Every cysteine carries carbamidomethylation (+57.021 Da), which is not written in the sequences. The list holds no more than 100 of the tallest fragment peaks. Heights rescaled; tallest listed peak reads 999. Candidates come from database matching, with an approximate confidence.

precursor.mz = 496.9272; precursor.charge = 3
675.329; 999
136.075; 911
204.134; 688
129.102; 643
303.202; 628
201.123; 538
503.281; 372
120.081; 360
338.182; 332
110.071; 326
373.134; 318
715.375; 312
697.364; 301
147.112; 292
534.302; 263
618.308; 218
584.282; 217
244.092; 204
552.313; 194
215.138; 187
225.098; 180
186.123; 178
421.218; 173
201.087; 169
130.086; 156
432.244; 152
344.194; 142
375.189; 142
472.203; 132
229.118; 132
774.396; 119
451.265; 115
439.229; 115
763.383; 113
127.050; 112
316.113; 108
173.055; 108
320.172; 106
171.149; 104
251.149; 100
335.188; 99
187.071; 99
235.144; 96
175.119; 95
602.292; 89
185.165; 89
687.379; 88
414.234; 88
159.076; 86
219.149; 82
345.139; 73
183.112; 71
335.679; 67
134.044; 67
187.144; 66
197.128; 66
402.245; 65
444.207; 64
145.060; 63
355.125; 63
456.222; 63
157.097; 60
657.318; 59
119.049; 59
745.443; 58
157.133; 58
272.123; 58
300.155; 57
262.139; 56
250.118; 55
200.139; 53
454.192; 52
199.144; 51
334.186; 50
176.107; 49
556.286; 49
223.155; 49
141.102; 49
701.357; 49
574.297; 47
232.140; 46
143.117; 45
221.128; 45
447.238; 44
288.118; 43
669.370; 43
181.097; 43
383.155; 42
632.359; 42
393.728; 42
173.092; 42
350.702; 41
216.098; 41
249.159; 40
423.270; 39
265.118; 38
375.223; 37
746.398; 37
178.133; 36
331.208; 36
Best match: ISHLTYVGDAEVGK (confidence 99%)
Calculated monoisotopic mass: 1487.7620 Da
Bonds covered: 12 of 13
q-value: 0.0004
Protein match: Bifunctional protein GlmU (glmU, A3DIP9)
Observed mass: 1487.760 Da
Fragment matches: y1 (147.112), y2 (204.134), y3 (303.202), y4 (432.244), y5 (503.281), y6 (618.308), y7 (675.329), y8 (774.396), b2 (201.123), b3 (338.182), b4 (451.265), b5 (552.313), b6 (715.375), y1-18 (129.102), y1-17 (130.086), y2-18 (186.123), y4-18 (414.234), y7-18 (657.318), b2-18 (183.112), b3-18 (320.172), b5-18 (534.302), b6-18 (697.364), a4 (423.270), a6 (687.379), GD-28 internal (145.060), VG internal (157.097), DA-28 internal (159.076), GD internal (173.055), AE-28 internal (173.092), DA internal (187.071), LT-28 internal (187.144), LT-18 internal (197.128), AE internal (201.087), LT internal (215.138), HL-28 internal (223.155), SH internal (225.098), EV internal (229.118), GDA internal (244.092), HL internal (251.149), TY internal (265.118), VGD internal (272.123), AEV internal (300.155), DAE internal (316.113), GDAE internal (373.134), SHLT internal (439.229), imm H (110.071), imm Y (136.075)

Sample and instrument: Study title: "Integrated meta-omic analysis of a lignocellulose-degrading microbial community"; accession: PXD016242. Experimental condition: organism: SEM1b microbial consortium (Ruminiclostridium thermocellum, Coprothermobacter proteolyticus, Methanothermobacter thermautotrophicus and others); material: cells from culture; medium: spruce cellulose medium; time: 18 h. The proteins underwent trypsin digestion. Acquisition details: instrument Q Exactive, fragmentation HCD.